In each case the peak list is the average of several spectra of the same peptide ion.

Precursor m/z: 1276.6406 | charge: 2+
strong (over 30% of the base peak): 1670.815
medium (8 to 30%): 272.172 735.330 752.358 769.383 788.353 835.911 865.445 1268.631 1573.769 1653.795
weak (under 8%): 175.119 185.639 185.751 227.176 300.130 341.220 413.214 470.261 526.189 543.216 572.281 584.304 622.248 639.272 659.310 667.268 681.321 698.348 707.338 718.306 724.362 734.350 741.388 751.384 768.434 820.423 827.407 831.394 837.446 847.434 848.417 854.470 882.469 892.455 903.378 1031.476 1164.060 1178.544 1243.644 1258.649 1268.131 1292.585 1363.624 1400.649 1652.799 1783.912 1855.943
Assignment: LLNENNALPPLANFKDESGNEPR [0.99]
Matched intensity: 75% | Species: Escherichia coli | Order not shown by the fragments: P10-L11, G19-E21
Labelled peaks: 175.119 is y1, 272.172 is y2, 572.281 is y5, 659.310 is y6, 788.353 is y7, 903.378 is y8, 1031.476 is y9, 1178.544 is y10, 1292.585 is y11, 1363.624 is y12, 1573.769 is y14, 1670.815 is y15, 835.911 is y15^2, 1783.912 is y16, 892.455 is y16^2, 227.176 is b2, 341.220 is b3, 470.261 is b4, 584.304 is b5, 698.348 is b6, 769.383 is b7, 882.469 is b8, 1652.799 is y15-H2O, 1653.795 is y15-NH3, 681.321 is b6-NH3, 752.358 is b7-NH3, 865.445 is b8-NH3, 741.388 is a7, 854.470 is a8, 1268.131 is precursor-NH3^2, 300.130 is internal NNA, 413.214 is internal NNAL, 1268.631 is precursor-NH3^2 13C

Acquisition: The sample originates from Escherichia coli. Fragmentation technique: HCD.